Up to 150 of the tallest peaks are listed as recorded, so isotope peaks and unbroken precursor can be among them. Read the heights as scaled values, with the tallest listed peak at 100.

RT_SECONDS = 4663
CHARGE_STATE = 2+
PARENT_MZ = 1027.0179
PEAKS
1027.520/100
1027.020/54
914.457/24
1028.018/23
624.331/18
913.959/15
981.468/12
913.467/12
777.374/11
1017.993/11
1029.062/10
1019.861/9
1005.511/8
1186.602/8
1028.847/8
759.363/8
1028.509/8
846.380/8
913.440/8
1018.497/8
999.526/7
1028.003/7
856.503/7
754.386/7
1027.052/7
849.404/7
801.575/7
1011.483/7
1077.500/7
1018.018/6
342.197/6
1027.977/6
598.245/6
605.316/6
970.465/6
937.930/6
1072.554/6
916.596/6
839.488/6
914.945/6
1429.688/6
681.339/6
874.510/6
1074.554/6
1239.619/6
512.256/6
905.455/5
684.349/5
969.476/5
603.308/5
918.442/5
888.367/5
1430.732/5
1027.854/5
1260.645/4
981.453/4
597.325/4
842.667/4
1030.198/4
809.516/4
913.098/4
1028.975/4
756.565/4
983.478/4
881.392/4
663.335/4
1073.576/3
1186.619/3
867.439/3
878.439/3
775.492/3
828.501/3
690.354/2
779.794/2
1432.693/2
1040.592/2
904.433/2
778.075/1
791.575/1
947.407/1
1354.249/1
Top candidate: INPADLGWNPVVSSWIER (prob. 75%)
Neutral mass: 2052.021 Da
What each peak is: [(690.354, "y(5)+"), (777.374, "y(6)+"), (1072.554, "y(9)+"), (1186.619, "y(10)+"), (1429.688, "y(12)+"), (913.467, "y(16)++"), (970.465, "y(17)++"), (624.331, "b(6)+"), (867.439, "b(8)+"), (981.468, "b(9)+"), (759.363, "y(6)-H2O+"), (663.335, "b(7)-H2O+"), (1432.693, "b(14)-H2O+"), (1018.018, "p-H2O++"), (1027.020, "p++"), (1027.520, "p++ isotope")]

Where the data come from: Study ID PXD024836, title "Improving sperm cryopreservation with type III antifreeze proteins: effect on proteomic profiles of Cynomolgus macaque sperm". Experimental condition: organism: Macaca fascicularis; material: sperm. Enzyme: trypsin. Spectra from timsTOF Pro.